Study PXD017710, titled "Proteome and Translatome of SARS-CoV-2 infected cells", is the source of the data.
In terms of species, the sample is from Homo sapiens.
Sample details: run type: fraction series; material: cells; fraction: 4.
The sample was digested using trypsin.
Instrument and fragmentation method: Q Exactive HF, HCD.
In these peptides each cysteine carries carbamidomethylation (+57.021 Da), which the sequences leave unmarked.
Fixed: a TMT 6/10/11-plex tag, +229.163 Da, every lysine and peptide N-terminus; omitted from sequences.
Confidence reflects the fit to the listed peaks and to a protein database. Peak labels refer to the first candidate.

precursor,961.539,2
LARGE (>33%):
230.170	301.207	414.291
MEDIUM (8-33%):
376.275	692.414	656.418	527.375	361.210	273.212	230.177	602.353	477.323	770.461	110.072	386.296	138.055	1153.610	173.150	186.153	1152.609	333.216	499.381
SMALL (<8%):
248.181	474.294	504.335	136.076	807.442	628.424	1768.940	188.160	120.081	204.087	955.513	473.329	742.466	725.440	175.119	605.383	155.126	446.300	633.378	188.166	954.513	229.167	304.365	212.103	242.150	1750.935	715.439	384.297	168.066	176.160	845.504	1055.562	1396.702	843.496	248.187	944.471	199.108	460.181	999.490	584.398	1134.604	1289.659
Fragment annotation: {"376.275": "y1", "477.323": "y2", "605.383": "y3", "692.414": "y4", "807.442": "y5", "954.513": "y6", "1055.562": "y7", "1152.609": "y8", "301.207": "b1", "414.291": "b2", "527.375": "b3", "656.418": "b4", "770.461": "b5", "1134.604": "y8-18", "273.212": "a1", "386.296": "a2", "499.381": "a3", "628.424": "a4", "742.466": "a5", "199.108": "int. PT", "212.103": "int. NP", "120.081": "imm. F", "230.170": "intact tag", "1153.610": "y8 isotope"}
Top candidate: ALIENPTFDSQTK
ID confidence: very strong, 99%
PTMs: only the fixed ones; Formula: C80[13C]8H142N18[15N]2O27; Calculated mass: 1921.0562 Da; Cleavages seen: 12 of 12; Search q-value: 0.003; Protein: DNA topoisomerase 2-alpha (TOP2A, P11388); Species: Homo sapiens; Observed mass: 1921.063 Da